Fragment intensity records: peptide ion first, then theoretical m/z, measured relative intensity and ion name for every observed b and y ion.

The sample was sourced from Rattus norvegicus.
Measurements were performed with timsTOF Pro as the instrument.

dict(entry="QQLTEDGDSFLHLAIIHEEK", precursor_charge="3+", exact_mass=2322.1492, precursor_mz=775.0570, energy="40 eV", mass=[257.124,405.198,542.257,545.306,601.848,655.341,686.312,768.425,776.412,804.923,839.462,862.436,891.457,952.546,959.987,977.481,1034.023,1089.605,1202.689], height=[52,54,50,47,84,66,40,40,100,50,52,59,50,49,37,94,49,46,43], annotation=["b2","y3","y4","y9(2+)","y10(2+)","y5","b12(2+)","y6","y13(2+)","y14(2+)","y7","y15(2+)","b16(2+)","y8","b17(2+)","y17(2+)","y18(2+)","y9","y10"])

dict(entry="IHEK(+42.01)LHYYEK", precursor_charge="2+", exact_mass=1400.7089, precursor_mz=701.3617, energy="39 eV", mass=[251.150,276.155,380.193,439.219,550.298,602.282,663.382,739.341,800.441,852.425,963.505,1022.531,1126.568,1151.573,1255.611,1288.632], height=[100,32,26,33,55,32,27,36,31,26,18,30,18,19,10,31], annotation=["b2","y2","b3","y3","b4","y4","b5","y5","b6","y6","b7","y7","b8","y8","b9","y9"])

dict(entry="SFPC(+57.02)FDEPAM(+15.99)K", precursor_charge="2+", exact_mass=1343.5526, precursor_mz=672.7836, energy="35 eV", mass=[462.238,591.281,706.308,853.376,980.382,1013.407,1110.459], height=[70,84,18,16,47,42,100], annotation=["y4","y5","y6","y7","b8","y8","y9"])

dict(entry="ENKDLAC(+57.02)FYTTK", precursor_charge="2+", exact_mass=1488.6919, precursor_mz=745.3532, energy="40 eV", mass=[372.188,487.215,512.271,600.299,659.340,819.371,831.367,890.408,978.435,1003.492,1118.519,1141.498,1246.614], height=[29,54,43,49,37,44,41,38,37,41,100,16,40], annotation=["b3","b4","y4","b5","y5","y6","b7","y7","b8","y8","y9","b9","y10"])

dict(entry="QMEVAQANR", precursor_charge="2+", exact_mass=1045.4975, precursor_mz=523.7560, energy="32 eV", mass=[289.162,360.199,389.149,488.258,559.295,658.363,787.406,918.446], height=[93,96,64,68,55,53,100,48], annotation=["y2","y3","b3","y4","y5","y6","y7","y8"])

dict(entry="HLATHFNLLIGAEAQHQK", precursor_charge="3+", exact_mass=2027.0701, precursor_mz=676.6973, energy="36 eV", mass=[322.187,354.185,411.206,467.748,524.290,540.289,547.801,580.832,609.343,611.326,707.362,709.383,808.931,811.406,821.405,868.427,889.471,934.489,946.013,981.511,1047.573,1094.595,1207.679,1321.722], height=[20,48,62,100,27,25,52,35,45,33,54,41,90,19,23,79,34,60,27,5,27,22,27,19], annotation=["b3","b6(2+)","b7(2+)","b8(2+)","b9(2+)","y4","y10(2+)","b10(2+)","b11(2+)","y5","b6","b13(2+)","b15(2+)","y7","b7","y8","y16(2+)","b8","y17(2+)","y9","b9","y10","y11","y12"])

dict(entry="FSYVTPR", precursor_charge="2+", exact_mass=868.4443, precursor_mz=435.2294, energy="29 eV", mass=[235.108,272.172,373.219,472.288,635.351,722.383], height=[20,19,31,48,58,100], annotation=["b2","y2","y3","y4","y5","y6"])

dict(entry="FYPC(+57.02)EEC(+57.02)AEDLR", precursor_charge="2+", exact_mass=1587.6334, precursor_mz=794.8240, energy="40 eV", mass=[288.203,532.273,603.310,763.340,826.308,892.383,1021.425,1181.456,1278.509], height=[78,75,71,100,64,60,87,73,51], annotation=["y2","y4","y5","y6","b6","y7","y8","y9","y10"])

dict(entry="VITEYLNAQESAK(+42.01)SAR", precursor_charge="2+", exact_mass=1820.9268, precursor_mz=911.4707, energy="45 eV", mass=[246.156,314.207,333.188,443.250,503.294,574.331,606.313,661.363,719.397,790.405,833.440,904.477,918.464,989.501,1032.536,1103.544,1161.579,1216.628,1379.691,1508.734,1609.782], height=[56,46,84,96,77,50,100,16,29,54,62,24,78,32,26,80,35,46,38,49,47], annotation=["y2","b3","y3","b4","y4","y5","b5","y6","b6","y7","b7","b8","y8","y9","b9","y10","b10","y11","y12","y13","y14"])

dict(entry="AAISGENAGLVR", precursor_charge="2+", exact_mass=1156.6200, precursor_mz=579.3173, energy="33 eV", mass=[256.166,274.187,343.198,387.271,400.219,444.293,515.330,629.373,714.342,758.416,771.363,815.437,884.447,902.469,1015.553,1086.590], height=[13,10,9,12,6,25,13,24,7,14,5,52,8,100,13,6], annotation=["b3","y2","b4","y3","b5","y4","y5","y6","b8","y7","b9","y8","b10","y9","y10","y11"])

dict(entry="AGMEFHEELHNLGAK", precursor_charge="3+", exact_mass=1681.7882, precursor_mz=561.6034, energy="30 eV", mass=[389.149,502.298,536.217,574.296,647.831,648.277,712.352,733.330,768.849,777.872,806.383,881.484,931.361,1010.527], height=[65,38,37,77,81,100,54,52,31,77,88,38,8,58], annotation=["b4","y5","b5","y10(2+)","y11(2+)","b11(2+)","y12(2+)","b13(2+)","b14(2+)","y13(2+)","y14(2+)","y8","b8","y9"])

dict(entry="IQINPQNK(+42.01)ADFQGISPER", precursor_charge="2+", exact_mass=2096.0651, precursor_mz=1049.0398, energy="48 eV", mass=[242.150,355.234,401.214,469.277,488.246,566.330,601.330,658.352,694.388,786.410,808.431,933.479,978.537,1048.506,1049.574,1119.543,1289.648,1403.691,1609.833,1628.803], height=[26,54,83,85,100,45,41,50,37,27,22,51,7,41,40,22,25,51,32,7], annotation=["b2","b3","y3","b4","y4","b5","y5","y6","b6","y7","b7","y8","b8","y9","b9","y10","y11","y12","b14","y14"])